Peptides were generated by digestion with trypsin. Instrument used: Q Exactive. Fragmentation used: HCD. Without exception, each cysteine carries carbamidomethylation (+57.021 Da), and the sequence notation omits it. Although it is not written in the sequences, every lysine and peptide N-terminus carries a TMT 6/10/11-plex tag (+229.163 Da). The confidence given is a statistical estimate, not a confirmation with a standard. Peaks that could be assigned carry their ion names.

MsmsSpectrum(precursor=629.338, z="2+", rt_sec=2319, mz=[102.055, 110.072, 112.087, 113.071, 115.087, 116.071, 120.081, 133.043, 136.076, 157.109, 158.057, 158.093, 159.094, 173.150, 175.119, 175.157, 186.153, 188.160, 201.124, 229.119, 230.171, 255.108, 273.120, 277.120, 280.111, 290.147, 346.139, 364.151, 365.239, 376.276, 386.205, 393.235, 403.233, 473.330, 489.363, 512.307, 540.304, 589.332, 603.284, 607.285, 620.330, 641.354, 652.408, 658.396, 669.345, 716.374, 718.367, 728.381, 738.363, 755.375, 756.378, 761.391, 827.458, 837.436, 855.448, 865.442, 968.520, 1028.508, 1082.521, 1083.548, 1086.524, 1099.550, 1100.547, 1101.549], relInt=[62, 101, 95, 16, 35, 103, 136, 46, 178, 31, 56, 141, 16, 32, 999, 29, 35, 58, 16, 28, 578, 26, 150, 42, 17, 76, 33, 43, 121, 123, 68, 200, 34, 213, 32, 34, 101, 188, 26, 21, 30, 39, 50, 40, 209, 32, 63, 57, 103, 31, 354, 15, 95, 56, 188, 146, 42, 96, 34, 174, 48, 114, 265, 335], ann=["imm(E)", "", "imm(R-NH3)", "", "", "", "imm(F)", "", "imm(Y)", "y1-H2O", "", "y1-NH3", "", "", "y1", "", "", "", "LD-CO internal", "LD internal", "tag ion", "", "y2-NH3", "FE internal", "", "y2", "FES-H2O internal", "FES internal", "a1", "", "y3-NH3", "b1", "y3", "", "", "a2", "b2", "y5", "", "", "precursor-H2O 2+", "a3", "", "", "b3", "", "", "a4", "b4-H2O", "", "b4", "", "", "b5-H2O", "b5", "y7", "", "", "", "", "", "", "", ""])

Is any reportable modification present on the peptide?
No modification to report.

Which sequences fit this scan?
1) YFESVLDR, probability 0.99